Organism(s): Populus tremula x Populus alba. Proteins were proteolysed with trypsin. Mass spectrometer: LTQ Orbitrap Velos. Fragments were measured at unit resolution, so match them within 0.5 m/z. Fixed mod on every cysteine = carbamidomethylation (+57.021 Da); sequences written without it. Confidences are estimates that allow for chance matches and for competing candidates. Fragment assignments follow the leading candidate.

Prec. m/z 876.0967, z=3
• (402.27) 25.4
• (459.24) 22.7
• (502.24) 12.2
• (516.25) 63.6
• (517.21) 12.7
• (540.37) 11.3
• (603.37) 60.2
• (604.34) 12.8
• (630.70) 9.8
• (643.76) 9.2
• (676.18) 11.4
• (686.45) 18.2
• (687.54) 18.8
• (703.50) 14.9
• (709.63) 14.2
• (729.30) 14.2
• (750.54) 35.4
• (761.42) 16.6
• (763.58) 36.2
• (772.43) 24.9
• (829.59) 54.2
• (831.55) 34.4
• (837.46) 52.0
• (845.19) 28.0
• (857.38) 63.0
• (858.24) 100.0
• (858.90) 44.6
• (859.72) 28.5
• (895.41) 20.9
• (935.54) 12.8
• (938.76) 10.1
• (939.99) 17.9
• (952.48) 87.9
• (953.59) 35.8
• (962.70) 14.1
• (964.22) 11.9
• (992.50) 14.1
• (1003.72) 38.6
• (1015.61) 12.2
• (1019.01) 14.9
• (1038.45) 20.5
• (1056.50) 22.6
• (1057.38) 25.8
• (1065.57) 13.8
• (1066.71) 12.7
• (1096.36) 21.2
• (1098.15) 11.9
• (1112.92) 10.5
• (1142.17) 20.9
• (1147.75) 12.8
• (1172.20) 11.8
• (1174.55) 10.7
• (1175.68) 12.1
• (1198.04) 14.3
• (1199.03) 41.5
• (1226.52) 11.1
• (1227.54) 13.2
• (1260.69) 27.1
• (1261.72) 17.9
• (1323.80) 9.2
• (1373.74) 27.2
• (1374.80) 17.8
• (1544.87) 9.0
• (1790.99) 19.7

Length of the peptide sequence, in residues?
Number of residues: 26.

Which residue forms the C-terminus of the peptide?
The residue is arginine (R).

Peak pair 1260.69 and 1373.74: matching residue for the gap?
The gap equals 113.05 and corresponds to leucine or isoleucine (L/I), which has a residue mass of 113.08.

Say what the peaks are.
402.27 → y4
459.24 → y5
516.25 → y6
517.21 → y6 isotope
603.37 → y7
604.34 → y7 isotope
686.45 → b7-NH3
687.54 → b13^2
703.50 → b7
750.54 → y8
772.43 → b15-H2O^2
837.46 → y9
895.41 → b17^2
935.54 → y10-NH3
952.48 → y10
953.59 → y10 isotope
962.70 → y19^2
1003.72 → b19-H2O^2
1019.01 → y20^2
1065.57 → y11
1112.92 → b22^2
1198.04 → b24^2
1226.52 → b25^2
1260.69 → b12
1261.72 → b12 isotope
1373.74 → b13
1374.80 → b13 isotope
1790.99 → y18-H2O

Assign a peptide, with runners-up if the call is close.
EAFAGNLDQNSLLSTLDSFSGGGIGR - confident

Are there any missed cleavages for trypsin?
No.

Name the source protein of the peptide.
CpSecY (POPTR_018G097500, A0A2K1WYK9, Populus trichocarpa), residues 147 to 172 (not unique: other genes encoding it, 6).

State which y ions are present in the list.
y4, y5, y6, y7, y8, y9, y10, y11, y19 and y20.

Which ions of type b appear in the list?
b7, b12, b13, b17, b22, b24 and b25.